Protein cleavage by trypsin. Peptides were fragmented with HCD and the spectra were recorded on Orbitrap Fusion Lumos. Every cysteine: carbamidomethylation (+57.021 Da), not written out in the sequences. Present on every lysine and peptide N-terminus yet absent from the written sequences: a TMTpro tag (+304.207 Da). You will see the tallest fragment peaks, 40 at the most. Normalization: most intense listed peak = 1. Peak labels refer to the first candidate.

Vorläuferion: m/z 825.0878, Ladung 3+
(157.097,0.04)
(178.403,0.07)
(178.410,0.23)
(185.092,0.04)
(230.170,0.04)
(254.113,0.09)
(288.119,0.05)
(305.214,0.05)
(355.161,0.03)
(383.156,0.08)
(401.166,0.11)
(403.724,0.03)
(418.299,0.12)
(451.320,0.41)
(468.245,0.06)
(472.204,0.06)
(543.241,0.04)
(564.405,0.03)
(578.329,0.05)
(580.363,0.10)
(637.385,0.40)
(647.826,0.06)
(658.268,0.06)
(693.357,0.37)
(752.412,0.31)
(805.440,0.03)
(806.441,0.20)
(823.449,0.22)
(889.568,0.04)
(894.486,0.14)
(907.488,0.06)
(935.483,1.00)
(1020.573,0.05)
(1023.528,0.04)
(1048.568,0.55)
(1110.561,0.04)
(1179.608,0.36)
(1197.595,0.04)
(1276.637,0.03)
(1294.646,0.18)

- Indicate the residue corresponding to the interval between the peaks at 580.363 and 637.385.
  Gap of 57.022 observed, consistent with residue mass 57.021 for glycine (G).

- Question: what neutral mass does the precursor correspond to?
  The m/z less the proton mass (1.00728), all multiplied by 3, is 2472.242 Da.

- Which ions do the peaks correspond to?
  451.32: y1 +K, 580.36: y2 +E, 637.39: y3 +G, 752.41: y4 +D, 823.45: y5 +A, 894.49: y6 +A, 1023.53: y7 +E, 1110.56: y8 +S, 1197.60: y9 +S, 1294.65: y10 +P, 647.83: y10²⁺, 418.30: b1 +L, 578.33: b2 +C, 693.36: b3 +D, 806.44: b4 +L, 935.48: b5 +E, 1048.57: b6 +I, 1179.61: b7 +M, 805.44: y5-H2O, 907.49: a5, 1020.57: a6, 157.10: PS-CO internal, 185.09: PS internal, 288.12: SEA internal, 401.17: PSSE internal, 472.20: PSSEA internal, 543.24: PSSEAA internal, 305.21: tag ion

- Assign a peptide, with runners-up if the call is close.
  1. LCDLEIMPSSEAADGEK - 0.99